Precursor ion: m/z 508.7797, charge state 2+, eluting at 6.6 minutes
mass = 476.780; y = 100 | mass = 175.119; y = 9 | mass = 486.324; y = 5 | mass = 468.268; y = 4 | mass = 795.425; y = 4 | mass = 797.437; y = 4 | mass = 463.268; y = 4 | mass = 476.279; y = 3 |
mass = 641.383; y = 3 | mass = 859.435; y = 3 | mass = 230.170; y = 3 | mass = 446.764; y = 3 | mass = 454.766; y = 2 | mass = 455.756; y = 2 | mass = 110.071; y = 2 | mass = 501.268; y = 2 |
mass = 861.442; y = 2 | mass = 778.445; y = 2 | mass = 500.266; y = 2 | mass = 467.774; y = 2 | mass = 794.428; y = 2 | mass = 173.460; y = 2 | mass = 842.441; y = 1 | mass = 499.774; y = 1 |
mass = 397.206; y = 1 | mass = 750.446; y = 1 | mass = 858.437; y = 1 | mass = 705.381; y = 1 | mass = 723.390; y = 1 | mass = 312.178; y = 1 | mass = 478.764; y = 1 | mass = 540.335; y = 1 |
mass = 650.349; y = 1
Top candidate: (+229.16)-GAM(+15.99)VTHR
Confidence in the match: highly likely, 90%
Modifications: a TMT 6/10/11-plex tag on the N-terminus and oxidation on M3; Theoretical neutral mass: 1015.5436 Da; Mass error: +1.2 ppm; Matched intensity: 71%; Backbone bonds with an ion: 2 of 6; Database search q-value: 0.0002; Protein match: Long-chain-fatty-acid--CoA ligase 1 (ACSL1, P33121); Residues: 285-291; Organism: Homo sapiens; Measured neutral mass: 1015.545 Da; Stretches of unproven order: G1-T5
Assigned peaks: {"y1+": 175.119, "y2+": 312.178, "b5+": 705.381, "b6+": 842.441, "b4-CH4SO+": 540.335, "b5-CH4SO+": 641.383, "b6-CH4SO+": 778.445, "prec-CH4SO++": 476.780, "prec-H2O++": 499.774, "prec-NH3++": 500.266, "imm(H)": 110.071, "cleaved tag": 230.170}

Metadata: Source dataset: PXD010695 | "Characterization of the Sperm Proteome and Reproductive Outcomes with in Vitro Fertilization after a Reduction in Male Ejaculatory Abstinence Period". Material from Homo sapiens was analysed. Sample conditions: material: sperm from semen; clinical group: normal. The proteins underwent trypsin digestion. Note that the data were acquired on Orbitrap Fusion with HCD fragmentation.